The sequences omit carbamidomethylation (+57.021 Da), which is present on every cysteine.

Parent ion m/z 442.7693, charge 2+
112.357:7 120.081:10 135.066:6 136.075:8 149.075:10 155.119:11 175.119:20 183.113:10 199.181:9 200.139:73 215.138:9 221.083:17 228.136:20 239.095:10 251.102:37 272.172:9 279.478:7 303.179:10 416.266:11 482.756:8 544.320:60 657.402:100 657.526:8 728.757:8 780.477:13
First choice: NLLQIQR - confident
Molecular formula: C38H69N13O11
Explained intensity: 60%
Measured neutral mass: 883.524 Da
Peptide ends: one end was not made by the enzyme
Order not fixed by the main ion series: N1-L2
Peak labels: [(175.119, "y_1"), (303.179, "y_2"), (416.266, "y_3"), (544.320, "y_4"), (657.402, "y_5"), (228.136, "b_2"), (200.139, "a_2")]

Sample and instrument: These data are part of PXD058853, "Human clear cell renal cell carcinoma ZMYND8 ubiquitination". The sample analysed here came from Homo sapiens. The sample: strain: HEK293T; material: cell lysate immunoprecipitate; genotype: overexpression of tagged ZMYND8, ubiquitin and SPOP. Digestion was done with trypsin. The experiment used LTQ Orbitrap Elite as its mass spectrometer. Processing: isotope clusters collapsed and converted to charge 1; other peaks left as measured.